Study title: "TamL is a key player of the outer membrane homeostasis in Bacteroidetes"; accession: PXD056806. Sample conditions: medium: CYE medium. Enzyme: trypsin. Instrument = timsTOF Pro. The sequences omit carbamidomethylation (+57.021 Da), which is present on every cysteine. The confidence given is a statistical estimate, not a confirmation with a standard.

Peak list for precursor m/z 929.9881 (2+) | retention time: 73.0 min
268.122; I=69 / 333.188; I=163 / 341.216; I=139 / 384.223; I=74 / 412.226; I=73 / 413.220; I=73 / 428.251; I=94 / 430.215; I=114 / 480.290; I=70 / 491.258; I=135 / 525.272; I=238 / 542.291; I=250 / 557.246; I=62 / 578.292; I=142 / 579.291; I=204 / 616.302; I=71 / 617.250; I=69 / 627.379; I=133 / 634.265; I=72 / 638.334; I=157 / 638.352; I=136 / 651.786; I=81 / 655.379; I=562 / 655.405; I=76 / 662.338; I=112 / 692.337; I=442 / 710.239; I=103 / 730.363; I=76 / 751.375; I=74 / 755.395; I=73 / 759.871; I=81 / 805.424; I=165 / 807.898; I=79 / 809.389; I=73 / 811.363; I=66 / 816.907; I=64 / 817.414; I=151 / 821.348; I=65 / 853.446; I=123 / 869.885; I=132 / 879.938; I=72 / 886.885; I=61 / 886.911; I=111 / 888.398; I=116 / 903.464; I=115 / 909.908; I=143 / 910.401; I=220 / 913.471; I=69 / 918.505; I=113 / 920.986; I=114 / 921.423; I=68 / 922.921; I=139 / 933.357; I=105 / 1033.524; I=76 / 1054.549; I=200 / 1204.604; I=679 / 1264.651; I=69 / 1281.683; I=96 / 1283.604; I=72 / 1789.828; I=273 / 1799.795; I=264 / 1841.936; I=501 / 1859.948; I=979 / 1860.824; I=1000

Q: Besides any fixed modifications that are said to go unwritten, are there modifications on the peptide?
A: No, none.

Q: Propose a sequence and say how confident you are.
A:
1. LINSNIGNDILNSGTWK (high, 99%)

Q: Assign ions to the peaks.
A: 333.188 y2 | 341.216 b3 | 428.251 b4 | 491.258 y4 | 525.272 b5-NH3 | 542.291 b5 | 578.292 y5 | 627.379 a6 | 638.352 b6-NH3 | 655.379 b6 | 692.337 y6 | 751.375 y14-NH3(2+) | 759.871 y14(2+) | 805.424 y7 | 807.898 y15-H2O(2+) | 816.907 y15(2+) | 918.505 y8 | 920.986 precursor-H2O(2+) | 1033.524 y9 | 1054.549 b10 | 1204.604 y11 | 1264.651 b12-NH3 | 1281.683 b12